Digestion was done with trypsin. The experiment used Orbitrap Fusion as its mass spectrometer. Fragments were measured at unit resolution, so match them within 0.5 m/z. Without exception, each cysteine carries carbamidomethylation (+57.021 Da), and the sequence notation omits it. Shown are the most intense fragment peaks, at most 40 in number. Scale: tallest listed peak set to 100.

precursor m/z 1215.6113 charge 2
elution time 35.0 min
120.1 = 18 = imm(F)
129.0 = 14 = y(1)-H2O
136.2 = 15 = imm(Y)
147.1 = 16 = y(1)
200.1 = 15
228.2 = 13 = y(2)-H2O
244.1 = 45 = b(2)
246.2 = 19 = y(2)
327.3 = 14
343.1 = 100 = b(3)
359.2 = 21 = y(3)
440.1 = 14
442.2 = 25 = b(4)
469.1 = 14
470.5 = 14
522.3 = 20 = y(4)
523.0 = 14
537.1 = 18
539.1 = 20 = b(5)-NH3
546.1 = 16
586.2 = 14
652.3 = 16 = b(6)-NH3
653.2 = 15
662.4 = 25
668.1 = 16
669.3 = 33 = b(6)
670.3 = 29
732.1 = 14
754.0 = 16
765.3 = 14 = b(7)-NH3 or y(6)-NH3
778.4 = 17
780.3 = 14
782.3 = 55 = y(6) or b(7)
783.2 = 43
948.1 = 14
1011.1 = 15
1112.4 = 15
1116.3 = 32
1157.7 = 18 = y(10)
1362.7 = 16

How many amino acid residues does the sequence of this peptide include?
22 residues.

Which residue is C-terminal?
Lysine, K.

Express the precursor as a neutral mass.
Result 2429.208 Da; calc: (m/z − 1.00728) × 2.

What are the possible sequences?
NEVVNLLESAGFSSSNPYYIVK (0.99)

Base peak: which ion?
The signal at m/z 343.1 is annotated b(3): the first 3 residues (NEV), charge 1+.